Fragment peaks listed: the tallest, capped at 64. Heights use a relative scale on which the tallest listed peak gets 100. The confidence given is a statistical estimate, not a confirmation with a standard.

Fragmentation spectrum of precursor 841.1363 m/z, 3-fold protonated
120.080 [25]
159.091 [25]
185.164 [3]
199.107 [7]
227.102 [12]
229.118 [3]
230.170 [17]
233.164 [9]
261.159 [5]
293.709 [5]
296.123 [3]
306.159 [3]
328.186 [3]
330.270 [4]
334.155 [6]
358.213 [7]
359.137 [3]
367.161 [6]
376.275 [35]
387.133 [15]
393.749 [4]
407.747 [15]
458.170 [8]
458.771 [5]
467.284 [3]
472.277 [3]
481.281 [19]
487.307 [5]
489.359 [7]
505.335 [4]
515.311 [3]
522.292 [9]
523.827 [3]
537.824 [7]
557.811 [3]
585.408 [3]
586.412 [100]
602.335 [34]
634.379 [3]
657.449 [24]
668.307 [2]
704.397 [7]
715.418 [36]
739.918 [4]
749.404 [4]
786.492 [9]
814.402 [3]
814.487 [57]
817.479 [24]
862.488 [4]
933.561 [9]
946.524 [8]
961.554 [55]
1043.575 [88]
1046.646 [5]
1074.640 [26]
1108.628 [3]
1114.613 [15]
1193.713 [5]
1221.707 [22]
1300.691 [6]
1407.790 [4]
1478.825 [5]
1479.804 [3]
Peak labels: 376.28 -> y1; 489.36 -> y2; 586.41 -> y3; 293.71 -> y3 2+; 657.45 -> y4; 817.48 -> y5; 946.52 -> y6; 1043.58 -> y7; 522.29 -> y7 2+; 1114.61 -> y8; 557.81 -> y8 2+; 1300.69 -> y9; 487.31 -> b2; 602.34 -> b3; 715.42 -> b4; 358.21 -> b4 2+; 814.49 -> b5; 407.75 -> b5 2+; 961.55 -> b6; 481.28 -> b6 2+; 1074.64 -> b7; 537.82 -> b7 2+; 1221.71 -> b8; 1407.79 -> b9; 704.40 -> b9 2+; 1478.83 -> b10; 739.92 -> b10 2+; 472.28 -> b6-H2O 2+; 330.27 -> a1; 786.49 -> a5; 933.56 -> a6; 1046.65 -> a7; 1193.71 -> a8; 199.11 -> internal PE-CO; 227.10 -> internal PE; 229.12 -> internal DL; 233.16 -> internal FI-CO; 261.16 -> internal FI; 306.16 -> internal FW-CO; 328.19 -> internal DLV; 334.16 -> internal FW; 387.13 -> internal PEC(+57.02); 458.17 -> internal APEC(+57.02); 668.31 -> internal PEC(+57.02)APL; 120.08 -> imm F; 159.09 -> imm W; 230.17 -> cleaved tag
Candidates: {"K(+229.16)EDLVFIFWAPEC(+57.02)APLK(+229.16)": "high"}
Modifications: a TMT 6/10/11-plex tag on K1, carbamidomethylation on C13 and a TMT 6/10/11-plex tag on K17
Formula: C115[13C]8H187N23[15N]2O29S
Monoisotopic mass: 2520.3856 Da
Cleavages seen: 15 of 16
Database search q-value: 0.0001
Species: Felis catus
Measured neutral mass: 2520.387 Da
Order not fixed by the main ion series: K1-E2

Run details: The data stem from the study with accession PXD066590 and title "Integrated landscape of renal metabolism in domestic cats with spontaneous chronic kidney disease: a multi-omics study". Organism of origin: Felis catus. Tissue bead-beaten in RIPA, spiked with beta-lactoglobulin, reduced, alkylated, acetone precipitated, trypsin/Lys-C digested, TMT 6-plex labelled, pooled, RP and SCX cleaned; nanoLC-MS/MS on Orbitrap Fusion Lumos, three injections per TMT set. Experimental condition: material: kidney medulla. The digestion used trypsin. Measured on Orbitrap Fusion Lumos.